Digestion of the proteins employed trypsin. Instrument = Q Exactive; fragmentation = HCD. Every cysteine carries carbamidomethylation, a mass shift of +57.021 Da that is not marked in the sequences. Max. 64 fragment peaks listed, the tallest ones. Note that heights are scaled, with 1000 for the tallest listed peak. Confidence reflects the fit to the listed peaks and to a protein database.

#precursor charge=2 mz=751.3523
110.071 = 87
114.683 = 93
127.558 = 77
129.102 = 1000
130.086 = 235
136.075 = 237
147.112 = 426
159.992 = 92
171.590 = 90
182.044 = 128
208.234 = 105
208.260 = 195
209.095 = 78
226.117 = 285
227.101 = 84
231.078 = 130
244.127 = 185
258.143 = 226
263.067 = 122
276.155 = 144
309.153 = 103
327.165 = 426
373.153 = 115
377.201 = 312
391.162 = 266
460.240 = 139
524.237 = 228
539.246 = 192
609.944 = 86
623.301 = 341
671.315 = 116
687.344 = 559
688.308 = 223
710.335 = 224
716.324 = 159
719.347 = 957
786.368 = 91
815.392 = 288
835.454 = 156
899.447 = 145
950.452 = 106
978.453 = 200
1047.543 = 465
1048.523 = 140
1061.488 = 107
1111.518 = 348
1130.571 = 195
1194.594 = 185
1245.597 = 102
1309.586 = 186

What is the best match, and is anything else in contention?
  KDM(ox)PDLVYM(ox)TEK (0.99)

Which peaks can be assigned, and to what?
y1-H2O at 129.102, parent-CH4SO++ at 719.347, y1 at 147.112, b3-CH4SO at 327.165, y9 at 1111.518, y5-CH4SO at 623.301, y3 at 377.201, b7 at 815.392, b2-H2O at 226.117, b3 at 391.162, immonium Y at 136.075, y1-NH3 at 130.086, y4 at 524.237, y2-H2O at 258.143, b8 at 978.453, b5-CH4SO at 539.246, y11-CH4SO at 1309.586, b2 at 244.127, b6 at 716.324, y7-CH4SO at 835.454, y7 at 899.447, y2 at 276.155, y4-CH4SO at 460.240, b3-H2O at 373.153, b9-CH4SO at 1061.488, y6 at 786.368, b2-NH3 at 227.101

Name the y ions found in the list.
y1, y2, y3, y4, y6, y7 and y9.

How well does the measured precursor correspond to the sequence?
The calculated m/z equals 751.3493; accordingly, the error equals +4.0 ppm.

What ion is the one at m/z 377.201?
The peak at m/z 377.201 is assigned to y3, which represents the last 3 residues (TEK), charge 1+.